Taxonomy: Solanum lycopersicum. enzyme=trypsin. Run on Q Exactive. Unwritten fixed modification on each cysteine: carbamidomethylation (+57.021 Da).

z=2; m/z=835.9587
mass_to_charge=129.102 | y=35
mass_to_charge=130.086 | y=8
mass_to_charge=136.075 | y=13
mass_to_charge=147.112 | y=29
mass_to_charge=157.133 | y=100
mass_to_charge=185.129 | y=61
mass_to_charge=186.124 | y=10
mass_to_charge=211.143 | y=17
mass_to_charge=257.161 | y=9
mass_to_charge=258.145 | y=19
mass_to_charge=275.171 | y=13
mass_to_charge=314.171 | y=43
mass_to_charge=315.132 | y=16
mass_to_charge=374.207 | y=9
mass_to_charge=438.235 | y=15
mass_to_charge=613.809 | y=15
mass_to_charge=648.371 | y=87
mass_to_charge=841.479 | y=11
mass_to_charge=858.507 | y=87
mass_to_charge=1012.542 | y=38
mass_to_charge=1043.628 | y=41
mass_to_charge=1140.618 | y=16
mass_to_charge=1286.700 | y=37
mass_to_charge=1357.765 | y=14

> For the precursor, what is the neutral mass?
The m/z less the proton mass (1.00728), all multiplied by 2, is 1669.903 Da.

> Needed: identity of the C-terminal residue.
Lysine (K)

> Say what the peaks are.
- y1 +K, 147.112
- y2 +Q, 275.171
- y3 +Y, 438.235
- y5 +PL, 648.371
- y7 +PL, 858.507
- y9 +GK, 1043.628
- y11 +NE, 1286.700
- b2 +AI, 185.129
- b3 +E, 314.171
- y1-H2O, 129.102
- y1-NH3, 130.086
- y2-H2O, 257.161
- y2-NH3, 258.145
- y7-NH3, 841.479
- a2, 157.133
- int. GK, 186.124
- int. PL, 211.143
- int. EAN, 315.132
- int. PLY, 374.207
- immonium Y, 136.075

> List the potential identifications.
AIEANEGKPLPLYQK 99%

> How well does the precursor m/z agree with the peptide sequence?
The calculated value is m/z 835.9592, and the resulting error is -0.6 ppm.

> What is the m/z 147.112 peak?
That's y1 at m/z 147.112, in other words the last residue (K), charge 1+.

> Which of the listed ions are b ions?
b2 and b3.